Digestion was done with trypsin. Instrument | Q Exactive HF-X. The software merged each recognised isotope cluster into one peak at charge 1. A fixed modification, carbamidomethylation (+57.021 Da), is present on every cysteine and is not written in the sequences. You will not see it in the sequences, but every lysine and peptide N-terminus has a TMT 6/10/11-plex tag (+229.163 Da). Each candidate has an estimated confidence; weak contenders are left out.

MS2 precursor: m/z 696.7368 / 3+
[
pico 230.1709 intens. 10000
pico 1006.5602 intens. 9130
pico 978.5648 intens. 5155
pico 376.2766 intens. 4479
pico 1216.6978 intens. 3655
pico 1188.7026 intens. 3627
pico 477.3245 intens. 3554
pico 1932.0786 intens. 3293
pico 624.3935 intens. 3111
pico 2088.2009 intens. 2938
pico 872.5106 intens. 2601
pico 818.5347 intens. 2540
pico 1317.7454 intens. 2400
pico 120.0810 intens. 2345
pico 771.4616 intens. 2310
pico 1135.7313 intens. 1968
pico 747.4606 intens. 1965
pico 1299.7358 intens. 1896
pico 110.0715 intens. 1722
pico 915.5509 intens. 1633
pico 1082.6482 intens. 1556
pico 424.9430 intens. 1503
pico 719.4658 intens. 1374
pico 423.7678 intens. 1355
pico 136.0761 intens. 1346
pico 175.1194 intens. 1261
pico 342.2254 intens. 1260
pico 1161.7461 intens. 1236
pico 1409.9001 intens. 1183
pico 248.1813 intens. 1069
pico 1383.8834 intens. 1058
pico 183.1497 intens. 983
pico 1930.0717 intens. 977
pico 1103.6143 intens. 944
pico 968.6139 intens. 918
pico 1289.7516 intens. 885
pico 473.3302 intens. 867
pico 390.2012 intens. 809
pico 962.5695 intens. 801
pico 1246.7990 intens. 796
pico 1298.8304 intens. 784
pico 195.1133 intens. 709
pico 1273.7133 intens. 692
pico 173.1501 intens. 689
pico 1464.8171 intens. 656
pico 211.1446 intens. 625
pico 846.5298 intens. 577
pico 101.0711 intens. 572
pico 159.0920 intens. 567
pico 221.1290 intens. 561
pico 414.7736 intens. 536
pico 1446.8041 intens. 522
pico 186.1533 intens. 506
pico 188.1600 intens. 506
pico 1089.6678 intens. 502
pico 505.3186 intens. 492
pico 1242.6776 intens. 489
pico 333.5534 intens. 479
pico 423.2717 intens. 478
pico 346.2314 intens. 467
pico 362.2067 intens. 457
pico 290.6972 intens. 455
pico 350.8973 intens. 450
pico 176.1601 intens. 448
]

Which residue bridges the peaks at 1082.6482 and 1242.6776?
Spacing 160.0294 -> cysteine (C) with carbamidomethylation, residue mass 160.0306.

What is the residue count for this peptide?
The peptide has 11 residues.

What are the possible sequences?
CKVCPLTFFTK
Est. probability: 0.99

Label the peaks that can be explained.
120.0810 → imm F
183.1497 → internal-PL-28
211.1446 → internal-PL
230.1709 → intact tag
362.2067 → a1
376.2766 → y1
390.2012 → b1
423.7678 → b3(2+)
477.3245 → y2
624.3935 → y3
719.4658 → a2
747.4606 → b2
771.4616 → y4
818.5347 → a3
846.5298 → b3
872.5106 → y5
978.5648 → a4
1006.5602 → b4
1082.6482 → y7
1103.6143 → b5
1188.7026 → a6
1216.6978 → b6
1242.6776 → y8
1289.7516 → a7
1299.7358 → b7-18
1317.7454 → b7
1446.8041 → b8-18
1464.8171 → b8
2088.2009 → p

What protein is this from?
Zinc finger protein 362 (ZNF362, Q5T0B9), residues 229 to 239.

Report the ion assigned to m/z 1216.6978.
m/z 1216.6978 is due to b6, that is, the first 6 residues (CKVCPL), charge 1+.

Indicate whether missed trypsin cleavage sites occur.
1 missed, following K2.

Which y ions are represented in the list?
y1, y2, y3, y4, y5, y7 and y8.